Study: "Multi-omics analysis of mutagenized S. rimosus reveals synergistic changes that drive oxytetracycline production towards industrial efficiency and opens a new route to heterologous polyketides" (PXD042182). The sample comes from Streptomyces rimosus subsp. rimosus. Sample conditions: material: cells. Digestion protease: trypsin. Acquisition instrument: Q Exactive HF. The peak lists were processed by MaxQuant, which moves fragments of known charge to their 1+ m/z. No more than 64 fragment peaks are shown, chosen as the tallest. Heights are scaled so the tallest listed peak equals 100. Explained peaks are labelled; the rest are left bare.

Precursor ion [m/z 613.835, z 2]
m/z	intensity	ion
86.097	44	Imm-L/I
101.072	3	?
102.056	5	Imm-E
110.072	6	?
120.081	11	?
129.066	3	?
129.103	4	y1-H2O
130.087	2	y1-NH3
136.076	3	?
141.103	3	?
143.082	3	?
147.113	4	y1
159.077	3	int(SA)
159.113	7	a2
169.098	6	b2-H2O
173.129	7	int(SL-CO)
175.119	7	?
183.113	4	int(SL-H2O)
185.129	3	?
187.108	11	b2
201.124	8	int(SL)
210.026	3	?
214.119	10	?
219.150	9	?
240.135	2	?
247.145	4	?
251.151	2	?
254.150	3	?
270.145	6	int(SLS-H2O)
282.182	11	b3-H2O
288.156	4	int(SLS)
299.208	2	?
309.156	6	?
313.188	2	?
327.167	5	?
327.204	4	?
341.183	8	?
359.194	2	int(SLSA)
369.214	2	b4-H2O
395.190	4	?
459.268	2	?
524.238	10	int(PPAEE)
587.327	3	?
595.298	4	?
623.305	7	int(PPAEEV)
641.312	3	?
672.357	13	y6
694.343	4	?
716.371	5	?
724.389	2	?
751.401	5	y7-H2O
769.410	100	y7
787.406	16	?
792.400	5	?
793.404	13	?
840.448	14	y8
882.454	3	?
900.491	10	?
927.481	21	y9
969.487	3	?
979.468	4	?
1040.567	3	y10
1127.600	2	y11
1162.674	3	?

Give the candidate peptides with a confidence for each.
#1 VSLSAPPAEEVK [secure]

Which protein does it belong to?
4-hydroxy-3-methylbut-2-en-1-yl diphosphate synthase (flavodoxin) (ispG2, A0ABY3YYD4), residues 248 to 259.

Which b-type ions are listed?
b2.

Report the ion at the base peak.
mz=769.410; ion=y7; description=the last 7 residues (PPAEEVK), charge 1+